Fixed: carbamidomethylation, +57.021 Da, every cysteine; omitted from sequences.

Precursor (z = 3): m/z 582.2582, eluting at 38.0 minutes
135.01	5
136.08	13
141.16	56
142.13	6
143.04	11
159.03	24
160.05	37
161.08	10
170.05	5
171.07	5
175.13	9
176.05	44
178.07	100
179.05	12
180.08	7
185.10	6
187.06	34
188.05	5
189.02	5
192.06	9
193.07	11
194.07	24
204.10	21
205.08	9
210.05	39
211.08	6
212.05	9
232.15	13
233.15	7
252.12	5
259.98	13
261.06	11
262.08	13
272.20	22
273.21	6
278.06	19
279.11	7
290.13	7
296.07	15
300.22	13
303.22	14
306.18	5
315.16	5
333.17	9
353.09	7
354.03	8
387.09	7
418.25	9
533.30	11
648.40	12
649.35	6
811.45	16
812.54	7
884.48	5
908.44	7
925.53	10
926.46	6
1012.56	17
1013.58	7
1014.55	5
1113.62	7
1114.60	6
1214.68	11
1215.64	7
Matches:
1. LWCATTSNYDDDRK | near certain
Modified residues: only the fixed ones
Calculated monoisotopic mass: 1743.7522 Da
Mass error: +0.3 ppm
Share of listed intensity explained: 30%
Bond coverage: 10 of 13
Observed mass: 1743.753 Da
Residues the ladder does not order: L1-W2, C3-A4, R13-K14
Assignments: imm Y 136.08, imm W 159.03, y3^2+ 210.05, a2 272.20, b2 300.22, y2 303.22, y3 418.25, y4 533.30, y5 648.40, y5 iso1 649.35, y6 811.45, y6 iso1 812.54, y7-NH3 908.44, y7 925.53, y7 iso1 926.46, y8 1012.56, y8 iso1 1013.58, y9 1113.62, y9 iso1 1114.60, y10 1214.68, y10 iso1 1215.64

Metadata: The peptides come from proteins digested with trypsin. MS/MS fragmentation: HCD. Fragment tolerance: 0.5 m/z.